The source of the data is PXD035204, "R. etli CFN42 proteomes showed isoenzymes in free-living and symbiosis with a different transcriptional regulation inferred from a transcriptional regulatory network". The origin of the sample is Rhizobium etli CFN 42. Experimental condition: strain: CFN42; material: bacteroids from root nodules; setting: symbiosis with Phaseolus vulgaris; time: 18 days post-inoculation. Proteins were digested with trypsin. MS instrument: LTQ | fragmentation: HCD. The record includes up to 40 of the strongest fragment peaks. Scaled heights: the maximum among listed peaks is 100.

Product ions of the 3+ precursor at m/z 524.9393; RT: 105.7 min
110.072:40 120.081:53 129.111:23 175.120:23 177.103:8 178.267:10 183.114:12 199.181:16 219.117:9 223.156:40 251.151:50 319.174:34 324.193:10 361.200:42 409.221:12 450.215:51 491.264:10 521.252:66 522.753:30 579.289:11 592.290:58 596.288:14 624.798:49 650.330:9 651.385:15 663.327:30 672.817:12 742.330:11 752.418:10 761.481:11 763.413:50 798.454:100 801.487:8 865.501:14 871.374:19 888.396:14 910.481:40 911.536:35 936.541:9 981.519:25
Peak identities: 110.072: immonium H, 120.081: immonium F, 175.120: y1, 183.114: b2-18, 319.174: y3, 409.221: b4, 450.215: y4, 491.264: b10^2, 521.252: y5, 592.290: y6, 650.330: b7, 663.327: y7, 763.413: b8, 910.481: b9, 981.519: b10
Best candidate: SIAHPSGLFAAAMGSR [99%]
PTMs: none
Formula: C68H109N21O20S
Calculated mass: 1571.7878 Da
Cleavages seen: 9 of 15
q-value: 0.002